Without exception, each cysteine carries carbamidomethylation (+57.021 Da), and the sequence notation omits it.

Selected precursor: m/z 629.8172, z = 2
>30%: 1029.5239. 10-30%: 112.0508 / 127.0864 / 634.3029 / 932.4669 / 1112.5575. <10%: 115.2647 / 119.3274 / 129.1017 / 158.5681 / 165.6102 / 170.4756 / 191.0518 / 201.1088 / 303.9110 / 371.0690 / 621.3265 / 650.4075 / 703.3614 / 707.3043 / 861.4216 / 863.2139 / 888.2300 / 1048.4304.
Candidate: GATPAASDIQEAK - 90%
Chemical formula: C52H87N15O21
Precursor error: -0.2 ppm
Bond coverage: 4 of 12
Protein match: Proline/betaine transporter (proP, P0C0L8)
Residues: 448-460
Organism: Escherichia coli
Observed mass: 1257.620 Da
Stretches of unproven order: G1-T3, A6-S7, D8-K13
Ions assigned: y1-H2O (129.1017), y6 (703.3614), y8 (861.4216), y9 (932.4669), y10 (1029.5239), y11-H2O (1112.5575)

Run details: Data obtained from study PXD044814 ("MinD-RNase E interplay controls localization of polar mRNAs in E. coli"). The sample was obtained from Escherichia coli. Conditions of this sample: strain: chi1488 (minicell-producing); material: minicells (cell poles); extract: anti-GFP pull-down of MS2-GFP-bound RNA, on-bead tryptic digest. For digestion, trypsin was used. The instrument used was Q Exactive Plus. These are deconvoluted peaks, so an ion of higher charge, the precursor included, can appear at its 1+ m/z.